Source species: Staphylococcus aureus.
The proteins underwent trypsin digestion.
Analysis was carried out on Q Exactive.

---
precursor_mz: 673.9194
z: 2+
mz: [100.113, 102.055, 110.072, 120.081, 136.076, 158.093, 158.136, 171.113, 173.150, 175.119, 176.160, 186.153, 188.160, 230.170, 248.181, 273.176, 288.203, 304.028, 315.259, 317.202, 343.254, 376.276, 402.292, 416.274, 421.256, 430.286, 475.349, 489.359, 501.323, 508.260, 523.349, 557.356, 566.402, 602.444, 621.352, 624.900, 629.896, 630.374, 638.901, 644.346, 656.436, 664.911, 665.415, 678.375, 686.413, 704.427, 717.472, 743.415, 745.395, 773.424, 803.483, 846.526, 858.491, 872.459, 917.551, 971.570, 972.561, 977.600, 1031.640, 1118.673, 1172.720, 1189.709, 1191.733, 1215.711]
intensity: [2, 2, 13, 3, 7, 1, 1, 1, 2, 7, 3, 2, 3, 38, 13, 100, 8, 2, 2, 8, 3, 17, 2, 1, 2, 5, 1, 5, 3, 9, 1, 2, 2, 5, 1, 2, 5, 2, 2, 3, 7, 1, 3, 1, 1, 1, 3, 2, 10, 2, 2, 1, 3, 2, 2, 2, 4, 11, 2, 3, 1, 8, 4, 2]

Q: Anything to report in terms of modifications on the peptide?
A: Yes, the peptide bears a TMT 6/10/11-plex tag on the N-terminus and a TMT 6/10/11-plex tag on K8.

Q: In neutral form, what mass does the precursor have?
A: Multiplying (m/z − 1.00728) by 2 gives a neutral mass of 1345.824 Da.

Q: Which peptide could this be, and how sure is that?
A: (tmt)-SIAEDIIK(tmt)
Posterior probability: 99%

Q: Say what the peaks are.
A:
- 230.17: intact tag
- 376.28: y1
- 745.40: b5
- 317.20: b1
- 489.36: y2
- 430.29: b2
- 602.44: y3
- 501.32: b3
- 717.47: y4
- 402.29: a2
- 102.06: Imm-E
- 917.55: y6
- 971.57: b7
- 664.91: precursor-H2O 2+

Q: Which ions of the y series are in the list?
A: y1, y2, y3, y4 and y6.

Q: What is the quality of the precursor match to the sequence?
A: The calculated m/z equals 673.9184; accordingly, the error equals +1.5 ppm.